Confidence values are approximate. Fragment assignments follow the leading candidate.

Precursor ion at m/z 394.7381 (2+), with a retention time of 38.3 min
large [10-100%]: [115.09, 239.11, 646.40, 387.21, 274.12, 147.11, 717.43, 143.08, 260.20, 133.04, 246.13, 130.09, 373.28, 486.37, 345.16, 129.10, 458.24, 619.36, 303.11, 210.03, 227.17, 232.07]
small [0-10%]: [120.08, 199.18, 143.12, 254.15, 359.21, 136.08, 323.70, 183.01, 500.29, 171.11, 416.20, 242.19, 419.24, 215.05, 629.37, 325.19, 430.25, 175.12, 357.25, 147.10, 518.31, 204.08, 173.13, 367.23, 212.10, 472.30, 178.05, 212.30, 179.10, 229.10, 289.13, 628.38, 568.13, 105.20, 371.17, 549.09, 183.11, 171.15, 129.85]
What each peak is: [(115.09, "a2"), (129.10, "y1-H2O"), (130.09, "y1-NH3"), (133.04, "imm(C(cam))"), (143.08, "b2"), (147.11, "y1"), (199.18, "internal LL-CO"), (204.08, "internal AC(cam)-CO"), (227.17, "internal LL"), (232.07, "internal AC(cam)"), (242.19, "y2-H2O"), (246.13, "internal C(cam)L-CO"), (260.20, "y2"), (274.12, "internal C(cam)L"), (303.11, "b3"), (323.70, "y5^2"), (345.16, "internal AC(cam)L"), (373.28, "y3"), (387.21, "internal C(cam)LL"), (416.20, "b4"), (458.24, "internal AC(cam)LL"), (486.37, "y4"), (500.29, "internal C(cam)LLI"), (629.37, "y5-NH3"), (646.40, "y5"), (717.43, "y6")]
Ranked matches: {"AAC(cam)LLIK": "confident, 99%"}
Formula: C35H65N9O9S | Calculated mass: 787.4626 Da | Share of listed intensity explained: 74% | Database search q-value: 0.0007 | Observed mass: 787.462 Da | Residues whose order the peaks leave open: none

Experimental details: Proteins were cut into peptides with trypsin. Instrument: Q Exactive, HCD.